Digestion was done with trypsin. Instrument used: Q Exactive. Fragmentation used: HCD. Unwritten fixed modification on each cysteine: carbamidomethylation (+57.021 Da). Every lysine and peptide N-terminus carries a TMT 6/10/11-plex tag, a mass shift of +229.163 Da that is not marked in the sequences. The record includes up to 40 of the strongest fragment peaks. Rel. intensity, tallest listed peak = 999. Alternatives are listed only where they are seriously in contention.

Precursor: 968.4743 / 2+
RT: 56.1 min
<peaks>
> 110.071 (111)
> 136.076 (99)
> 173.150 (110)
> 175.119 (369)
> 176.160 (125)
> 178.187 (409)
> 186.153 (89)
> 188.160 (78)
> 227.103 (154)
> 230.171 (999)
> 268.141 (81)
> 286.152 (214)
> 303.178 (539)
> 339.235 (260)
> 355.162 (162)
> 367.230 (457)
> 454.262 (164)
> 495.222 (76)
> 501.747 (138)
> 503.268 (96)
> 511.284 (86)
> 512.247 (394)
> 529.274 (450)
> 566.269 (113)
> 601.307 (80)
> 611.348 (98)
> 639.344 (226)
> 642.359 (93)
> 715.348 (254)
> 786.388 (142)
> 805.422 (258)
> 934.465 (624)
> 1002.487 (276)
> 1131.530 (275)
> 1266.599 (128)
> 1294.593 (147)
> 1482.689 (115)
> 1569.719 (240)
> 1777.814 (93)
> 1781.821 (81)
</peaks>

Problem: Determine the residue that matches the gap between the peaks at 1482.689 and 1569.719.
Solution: Spacing 87.030 -> serine (S), residue mass 87.032.

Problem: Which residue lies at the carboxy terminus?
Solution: Residue: arginine (R).

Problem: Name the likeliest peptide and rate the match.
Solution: HSGQFTDEYLPEQR
Conf.: firm, 99%

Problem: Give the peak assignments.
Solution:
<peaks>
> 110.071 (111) [H immonium]
> 136.076 (99) [Y immonium]
> 173.150 (110) [unknown]
> 175.119 (369) [y1]
> 176.160 (125) [unknown]
> 178.187 (409) [unknown]
> 186.153 (89) [unknown]
> 188.160 (78) [unknown]
> 227.103 (154) [int PE]
> 230.171 (999) [whole tag]
> 268.141 (81) [unknown]
> 286.152 (214) [y2-NH3]
> 303.178 (539) [y2]
> 339.235 (260) [a1]
> 355.162 (162) [int PEQ]
> 367.230 (457) [b1]
> 454.262 (164) [b2]
> 495.222 (76) [unknown]
> 501.747 (138) [b7++]
> 503.268 (96) [unknown]
> 511.284 (86) [b3]
> 512.247 (394) [y4-NH3]
> 529.274 (450) [y4]
> 566.269 (113) [b8++]
> 601.307 (80) [unknown]
> 611.348 (98) [a4]
> 639.344 (226) [b4]
> 642.359 (93) [y5]
> 715.348 (254) [unknown]
> 786.388 (142) [unknown]
> 805.422 (258) [y6]
> 934.465 (624) [y7]
> 1002.487 (276) [b7]
> 1131.530 (275) [b8]
> 1266.599 (128) [a9]
> 1294.593 (147) [b9]
> 1482.689 (115) [y12]
> 1569.719 (240) [y13]
> 1777.814 (93) [unknown]
> 1781.821 (81) [unknown]
</peaks>

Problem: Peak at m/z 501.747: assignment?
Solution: m/z 501.747 is assigned as b7++, that is, the first 7 residues (HSGQFTD), charge 2+.

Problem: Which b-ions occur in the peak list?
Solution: b1, b2, b3, b4, b7, b8 and b9.

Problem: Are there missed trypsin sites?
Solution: No site was missed.

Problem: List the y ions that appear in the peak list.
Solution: y1, y2, y4, y5, y6, y7, y12 and y13.